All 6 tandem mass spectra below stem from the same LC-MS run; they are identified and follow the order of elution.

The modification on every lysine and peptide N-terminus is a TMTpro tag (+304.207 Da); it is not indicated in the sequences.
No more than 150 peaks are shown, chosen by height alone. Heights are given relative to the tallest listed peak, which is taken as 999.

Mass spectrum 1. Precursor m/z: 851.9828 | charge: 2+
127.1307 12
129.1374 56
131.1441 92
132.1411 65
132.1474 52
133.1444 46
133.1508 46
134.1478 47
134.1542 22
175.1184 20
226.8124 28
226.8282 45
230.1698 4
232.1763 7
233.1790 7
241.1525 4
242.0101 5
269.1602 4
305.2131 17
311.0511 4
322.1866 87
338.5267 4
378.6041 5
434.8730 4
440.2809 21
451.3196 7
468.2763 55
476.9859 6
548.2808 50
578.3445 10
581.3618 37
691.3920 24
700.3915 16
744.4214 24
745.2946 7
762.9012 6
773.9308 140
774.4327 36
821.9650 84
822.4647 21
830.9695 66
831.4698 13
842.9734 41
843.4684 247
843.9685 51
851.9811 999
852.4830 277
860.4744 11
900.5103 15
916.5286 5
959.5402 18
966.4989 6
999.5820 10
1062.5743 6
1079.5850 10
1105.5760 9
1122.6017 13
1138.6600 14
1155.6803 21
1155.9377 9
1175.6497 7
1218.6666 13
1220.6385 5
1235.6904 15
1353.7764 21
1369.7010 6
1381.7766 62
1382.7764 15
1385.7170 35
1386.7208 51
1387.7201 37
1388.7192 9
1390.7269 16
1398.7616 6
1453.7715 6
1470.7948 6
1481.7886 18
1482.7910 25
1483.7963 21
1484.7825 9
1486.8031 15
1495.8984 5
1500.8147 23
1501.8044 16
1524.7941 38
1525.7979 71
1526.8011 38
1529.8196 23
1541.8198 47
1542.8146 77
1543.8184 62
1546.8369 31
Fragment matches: tag reporter 127.1307, tag reporter 129.1374, tag reporter 131.1441, tag reporter 132.1411, tag reporter 132.1474, tag reporter 133.1444, tag reporter 133.1508, tag reporter 134.1478, tag reporter 134.1542, y1 175.1184, tag ion 305.2131, y2 322.1866, a1 440.2809, b1 468.2763, y4 548.2808, b7 2+ 578.3445, b2 581.3618, b9 2+ 691.3920, b3 744.4214, precursor-H2O 2+ 842.9734, precursor-NH3 2+ 843.4684, precursor-NH3 2+ 13C 843.9685, precursor 2+ 851.9811, precursor 2+ 13C 852.4830, y7 860.4744, b5 900.5103, y8 959.5402, b6 999.5820, y9-NH3 1105.5760, y9 1122.6017, b7-NH3 1138.6600, b7 1155.6803, y10-NH3 1218.6666, y10 1235.6904, a9 1353.7764, b9 1381.7766, b9 13C 1382.7764
Putative peptide: YLYVGVRPEFR, secure
Formula: C75[13C]7H124N18[15N]2O19; Precursor error: -1.0 ppm; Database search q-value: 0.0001

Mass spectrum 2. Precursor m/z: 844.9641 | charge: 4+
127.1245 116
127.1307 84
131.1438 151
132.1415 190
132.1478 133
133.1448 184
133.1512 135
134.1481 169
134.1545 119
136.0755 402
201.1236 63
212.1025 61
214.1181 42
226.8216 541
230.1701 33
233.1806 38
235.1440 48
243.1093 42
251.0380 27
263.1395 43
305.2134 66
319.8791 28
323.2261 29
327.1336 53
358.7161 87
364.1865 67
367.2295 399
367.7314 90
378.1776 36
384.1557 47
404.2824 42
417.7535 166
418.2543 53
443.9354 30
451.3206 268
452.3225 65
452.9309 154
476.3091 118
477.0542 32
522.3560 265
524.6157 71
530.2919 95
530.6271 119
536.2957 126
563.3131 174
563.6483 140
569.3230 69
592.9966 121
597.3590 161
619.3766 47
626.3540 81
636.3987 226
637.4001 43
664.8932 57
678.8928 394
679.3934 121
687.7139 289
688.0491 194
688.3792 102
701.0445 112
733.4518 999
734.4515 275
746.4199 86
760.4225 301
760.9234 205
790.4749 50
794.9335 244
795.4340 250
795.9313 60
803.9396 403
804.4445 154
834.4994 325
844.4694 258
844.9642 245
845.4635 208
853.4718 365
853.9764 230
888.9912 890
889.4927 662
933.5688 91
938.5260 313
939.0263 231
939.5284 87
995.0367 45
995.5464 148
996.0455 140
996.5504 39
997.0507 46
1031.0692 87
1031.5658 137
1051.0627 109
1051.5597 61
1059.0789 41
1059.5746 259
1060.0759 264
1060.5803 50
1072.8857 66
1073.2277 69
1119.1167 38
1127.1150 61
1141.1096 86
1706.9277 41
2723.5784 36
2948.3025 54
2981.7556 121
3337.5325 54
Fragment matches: tag reporter 127.1245, tag reporter 127.1307, tag reporter 131.1438, tag reporter 132.1415, tag reporter 132.1478, tag reporter 133.1448, tag reporter 133.1512, tag reporter 134.1481, tag reporter 134.1545, imm. Y 136.0755, internal VT 201.1236, internal PN 212.1025, internal VN 214.1181, internal YV-CO 235.1440, internal QN 243.1093, internal YV 263.1395, tag ion 305.2134, internal YY 327.1336, y4-NH3 2+ 358.7161, internal YVT 364.1865, y4 2+ 367.2295, y4 2+ 13C 367.7314, internal GYY 384.1557, b1 404.2824, y5 2+ 417.7535, y5 2+ 13C 418.2543, y1 451.3206, y1 13C 452.3225, b3 2+ 476.3091, y2 522.3560, b5 2+ 597.3590, y3-NH3 619.3766, y3 636.3987, y3 13C 637.4001, b6 2+ 678.8928, b6 2+ 13C 679.3934, y4 733.4518, y4 13C 734.4515, b7 2+ 760.4225, b7 2+ 13C 760.9234, b8-H2O 2+ 794.9335, b8-H2O 2+ 13C 795.4340, b8-H2O 2+ 13C2 795.9313, b8 2+ 803.9396, b8 2+ 13C 804.4445, y5 834.4994, precursor 4+ 844.9642, b9 2+ 853.4718, b9 2+ 13C 853.9764, b10 2+ 888.9912, b10 2+ 13C 889.4927, y6 933.5688, b11 2+ 938.5260, b11 2+ 13C 939.0263, b11 2+ 13C2 939.5284, b12 2+ 995.5464, b12 2+ 13C 996.0455, b12 2+ 13C2 996.5504, b12 2+ 13C3 997.0507, b13 2+ 1031.0692, b13 2+ 13C 1031.5658, b14-NH3 2+ 1051.0627, b14-NH3 2+ 13C 1051.5597, b14 2+ 1059.5746, b14 2+ 13C 1060.0759, b14 2+ 13C2 1060.5803, b15 2+ 1141.1096
Putative peptide: VKDQNYYSVAVNAGYYVTPNAK, secure
Formula: C136[13C]21H241N31[15N]6O44; Precursor error: -0.4 ppm; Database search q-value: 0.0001

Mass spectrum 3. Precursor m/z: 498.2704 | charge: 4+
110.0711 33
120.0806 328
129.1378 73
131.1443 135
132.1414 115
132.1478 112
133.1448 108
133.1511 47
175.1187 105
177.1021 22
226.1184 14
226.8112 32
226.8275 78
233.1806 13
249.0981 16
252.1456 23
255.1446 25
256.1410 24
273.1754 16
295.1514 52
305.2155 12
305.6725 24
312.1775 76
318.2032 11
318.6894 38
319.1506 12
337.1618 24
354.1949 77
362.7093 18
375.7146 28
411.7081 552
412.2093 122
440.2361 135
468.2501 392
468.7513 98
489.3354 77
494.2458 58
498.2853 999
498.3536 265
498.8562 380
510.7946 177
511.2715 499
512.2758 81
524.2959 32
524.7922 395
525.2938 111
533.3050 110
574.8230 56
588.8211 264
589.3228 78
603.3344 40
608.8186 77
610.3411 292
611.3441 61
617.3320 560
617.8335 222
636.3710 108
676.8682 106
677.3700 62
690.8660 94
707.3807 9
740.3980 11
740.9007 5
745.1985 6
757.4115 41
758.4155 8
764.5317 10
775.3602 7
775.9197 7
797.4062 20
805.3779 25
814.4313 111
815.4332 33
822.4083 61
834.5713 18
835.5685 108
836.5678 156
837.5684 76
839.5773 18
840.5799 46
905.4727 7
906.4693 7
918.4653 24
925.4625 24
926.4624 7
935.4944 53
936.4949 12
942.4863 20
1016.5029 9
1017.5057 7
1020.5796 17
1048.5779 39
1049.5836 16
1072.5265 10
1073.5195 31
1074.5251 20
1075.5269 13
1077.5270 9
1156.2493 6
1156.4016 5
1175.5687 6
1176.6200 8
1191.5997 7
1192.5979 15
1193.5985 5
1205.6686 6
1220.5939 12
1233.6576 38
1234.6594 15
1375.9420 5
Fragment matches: imm. H 110.0711, imm. F 120.0806, tag reporter 129.1378, tag reporter 131.1443, tag reporter 132.1414, tag reporter 132.1478, tag reporter 133.1448, tag reporter 133.1511, y1 175.1187, y4 2+ 256.1410, y2-NH3 295.1514, tag ion 305.2155, y5 2+ 305.6725, y2 312.1775, internal AQH 337.1618, b3 2+ 354.1949, b4 2+ 411.7081, b4 2+ 13C 412.2093, y3 440.2361, b5 2+ 468.2501, b5 2+ 13C 468.7513, y4-NH3 494.2458, y4 511.2715, y4 13C 512.2758, b6 2+ 524.7922, b6 2+ 13C 525.2938, b7 2+ 588.8211, b7 2+ 13C 589.3228, b8-NH3 2+ 608.8186, y5 610.3411, y5 13C 611.3441, b8 2+ 617.3320, b8 2+ 13C 617.8335, b9 2+ 690.8660, b3 707.3807, b10 2+ 740.3980, b10 2+ 13C 740.9007, y6 757.4115, y6 13C 758.4155, b11 2+ 775.9197, y7-NH3 797.4062, b4-NH3 805.3779, y7 814.4313, y7 13C 815.4332, b4 822.4083, b5-NH3 918.4653, y8-NH3 925.4625, y8-NH3 13C 926.4624, b5 935.4944, b5 13C 936.4949, y8 942.4863, a6 1020.5796, b6 1048.5779, b6 13C 1049.5836, a8 1205.6686, b8 1233.6576, b8 13C 1234.6594
Putative peptide: RMDDLLQGFVAQHR, secure
Formula: C80[13C]7H141N25[15N]2O24S; Precursor error: -0.7 ppm; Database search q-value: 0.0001

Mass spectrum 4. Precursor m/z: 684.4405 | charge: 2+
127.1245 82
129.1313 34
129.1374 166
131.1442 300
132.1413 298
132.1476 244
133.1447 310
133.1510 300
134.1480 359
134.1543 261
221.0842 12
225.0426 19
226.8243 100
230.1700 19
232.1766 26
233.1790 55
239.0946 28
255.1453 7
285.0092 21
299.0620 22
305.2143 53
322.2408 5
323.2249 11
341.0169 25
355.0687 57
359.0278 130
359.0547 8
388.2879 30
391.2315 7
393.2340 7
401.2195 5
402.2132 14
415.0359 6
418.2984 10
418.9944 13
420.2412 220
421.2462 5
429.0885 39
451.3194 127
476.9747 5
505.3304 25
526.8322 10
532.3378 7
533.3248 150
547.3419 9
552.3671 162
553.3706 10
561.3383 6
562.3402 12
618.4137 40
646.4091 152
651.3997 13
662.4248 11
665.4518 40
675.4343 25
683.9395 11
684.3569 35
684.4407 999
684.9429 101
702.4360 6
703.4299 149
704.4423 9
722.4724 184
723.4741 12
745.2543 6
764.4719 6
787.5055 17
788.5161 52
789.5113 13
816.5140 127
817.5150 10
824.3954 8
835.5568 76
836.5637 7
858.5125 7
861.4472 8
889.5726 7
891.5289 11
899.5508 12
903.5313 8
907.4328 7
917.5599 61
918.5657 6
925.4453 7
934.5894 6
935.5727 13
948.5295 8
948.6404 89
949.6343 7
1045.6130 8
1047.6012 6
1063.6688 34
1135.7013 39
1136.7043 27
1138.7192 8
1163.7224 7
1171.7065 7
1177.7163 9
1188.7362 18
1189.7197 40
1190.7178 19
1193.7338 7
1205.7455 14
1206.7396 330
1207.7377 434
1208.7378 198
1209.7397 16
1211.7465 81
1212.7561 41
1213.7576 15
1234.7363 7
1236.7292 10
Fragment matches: tag reporter 127.1245, tag reporter 129.1313, tag reporter 129.1374, tag reporter 131.1442, tag reporter 132.1413, tag reporter 132.1476, tag reporter 133.1447, tag reporter 133.1510, tag reporter 134.1480, tag reporter 134.1543, tag ion 305.2143, b1 420.2412, b1 13C 421.2462, y1 451.3194, a2 505.3304, b2 533.3248, y2 552.3671, y2 13C 553.3706, a3 618.4137, b3 646.4091, y3 665.4518, precursor-H2O 2+ 675.4343, precursor 2+ 684.4407, precursor 2+ 13C 684.9429, b4 703.4299, y4 722.4724, y4 13C 723.4741, a5 788.5161, b5 816.5140, b5 13C 817.5150, y5 835.5568, y5 13C 836.5637, a6 889.5726, b6-H2O 899.5508, b6 917.5599, b6 13C 918.5657, y6 948.6404
Putative peptide: DLLGITK, secure
Formula: C50[13C]14H112N10[15N]4O17; Precursor error: -1.2 ppm; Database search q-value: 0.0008

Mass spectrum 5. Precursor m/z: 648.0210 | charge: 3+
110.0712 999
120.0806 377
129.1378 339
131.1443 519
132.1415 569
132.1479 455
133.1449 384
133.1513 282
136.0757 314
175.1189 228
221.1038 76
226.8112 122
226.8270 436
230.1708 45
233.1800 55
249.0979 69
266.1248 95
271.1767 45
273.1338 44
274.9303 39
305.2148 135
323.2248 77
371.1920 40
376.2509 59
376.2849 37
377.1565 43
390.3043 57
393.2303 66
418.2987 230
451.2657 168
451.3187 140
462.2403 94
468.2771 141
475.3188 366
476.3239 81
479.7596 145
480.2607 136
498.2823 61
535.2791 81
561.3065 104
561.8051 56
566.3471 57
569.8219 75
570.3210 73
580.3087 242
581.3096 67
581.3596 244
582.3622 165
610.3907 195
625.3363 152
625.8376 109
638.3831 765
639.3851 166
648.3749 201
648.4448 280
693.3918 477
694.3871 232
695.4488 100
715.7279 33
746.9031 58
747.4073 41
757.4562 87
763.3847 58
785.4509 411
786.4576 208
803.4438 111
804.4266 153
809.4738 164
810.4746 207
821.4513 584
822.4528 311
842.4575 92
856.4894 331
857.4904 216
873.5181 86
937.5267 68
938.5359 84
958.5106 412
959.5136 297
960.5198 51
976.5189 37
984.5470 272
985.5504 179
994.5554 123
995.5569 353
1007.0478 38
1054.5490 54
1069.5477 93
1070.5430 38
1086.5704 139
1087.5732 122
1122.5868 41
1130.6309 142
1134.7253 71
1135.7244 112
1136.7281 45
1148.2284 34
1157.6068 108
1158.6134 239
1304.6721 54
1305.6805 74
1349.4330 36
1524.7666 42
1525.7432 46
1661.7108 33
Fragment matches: imm. H 110.0712, imm. F 120.0806, tag reporter 129.1378, tag reporter 131.1443, tag reporter 132.1415, tag reporter 132.1479, tag reporter 133.1449, tag reporter 133.1513, imm. Y 136.0757, y1 175.1189, internal QH 266.1248, y2-NH3 271.1767, tag ion 305.2148, internal QLE 371.1920, a1 390.3043, b1 418.2987, y3 451.2657, b2 475.3188, b2 13C 476.3239, y7 2+ 479.7596, y7 2+ 13C 480.2607, y8-NH3 2+ 535.2791, b7 2+ 561.3065, b7 2+ 13C 561.8051, y4 580.3087, y4 13C 581.3096, a3 610.3907, b8 2+ 625.3363, b8 2+ 13C 625.8376, b3 638.3831, b3 13C 639.3851, y5 693.3918, a4 757.4562, b4 785.4509, b4 13C 786.4576, y6-H2O 803.4438, y6-NH3 804.4266, y6 821.4513, y6 13C 822.4528, b5 856.4894, b5 13C 857.4904, y7 958.5106, y7 13C 959.5136, y7 13C2 960.5198, b6 984.5470, b6 13C 985.5504, y8-NH3 1069.5477, y8-NH3 13C 1070.5430, y8 1086.5704, y8 13C 1087.5732, y9 1157.6068, y10 1304.6721, y10 13C 1305.6805, y12 1524.7666
Putative peptide: LGYFAQHQLEYLR, secure
Formula: C85[13C]7H137N21[15N]2O23; Precursor error: -1.1 ppm; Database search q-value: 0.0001

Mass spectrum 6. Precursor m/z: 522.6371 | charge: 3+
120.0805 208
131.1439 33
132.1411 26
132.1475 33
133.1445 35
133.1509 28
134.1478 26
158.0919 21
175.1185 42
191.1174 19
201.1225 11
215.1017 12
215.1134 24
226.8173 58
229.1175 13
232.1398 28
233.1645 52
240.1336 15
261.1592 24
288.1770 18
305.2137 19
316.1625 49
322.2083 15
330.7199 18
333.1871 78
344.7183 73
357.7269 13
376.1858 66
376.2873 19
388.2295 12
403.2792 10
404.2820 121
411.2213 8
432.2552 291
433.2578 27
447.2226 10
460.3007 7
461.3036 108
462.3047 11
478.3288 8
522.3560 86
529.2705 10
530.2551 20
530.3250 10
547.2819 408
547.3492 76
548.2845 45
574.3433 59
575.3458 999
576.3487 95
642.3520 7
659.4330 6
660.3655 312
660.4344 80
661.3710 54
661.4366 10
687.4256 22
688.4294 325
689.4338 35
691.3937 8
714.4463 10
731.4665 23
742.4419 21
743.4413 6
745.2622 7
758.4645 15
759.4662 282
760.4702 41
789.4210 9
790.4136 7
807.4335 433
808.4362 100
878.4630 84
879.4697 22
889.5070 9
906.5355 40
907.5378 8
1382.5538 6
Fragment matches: imm. F 120.0805, tag reporter 131.1439, tag reporter 132.1411, tag reporter 132.1475, tag reporter 133.1445, tag reporter 133.1509, tag reporter 134.1478, y1-NH3 158.0919, y1 175.1185, internal VT 201.1225, internal DV 215.1017, y2-NH3 215.1134, internal LD 229.1175, y2 232.1398, internal FL-CO 233.1645, internal FL 261.1592, tag ion 305.2137, y3-NH3 316.1625, y3 333.1871, internal FLD 376.1858, a1 376.2873, b1 404.2820, y4 432.2552, y4 13C 433.2578, internal AFLD 447.2226, b2 461.3036, b2 13C 462.3047, y5-H2O 529.2705, y5-NH3 530.2551, y5 547.2819, a3 547.3492, y5 13C 548.2845, b3 575.3458, b3 13C 576.3487, y6-H2O 642.3520, y6 660.3655, a4 660.4344, y6 13C 661.3710, a4 13C 661.4366, b4 688.4294, b4 13C 689.4338, a5 731.4665, b5-NH3 742.4419, b5-NH3 13C 743.4413, b5 759.4662, b5 13C 760.4702, y7-H2O 789.4210, y7-NH3 790.4136, y7 807.4335, y7 13C 808.4362, y8 878.4630, y8 13C 879.4697, b6-NH3 889.5070, b6 906.5355, b6 13C 907.5378
Putative peptide: VGNLAFLDVTGR, secure
Formula: C64[13C]7H117N17[15N]2O20; Precursor error: -0.2 ppm; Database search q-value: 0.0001

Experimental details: Enzymatic digestion was performed using trypsin. Mass spectrometer: Orbitrap Fusion Lumos.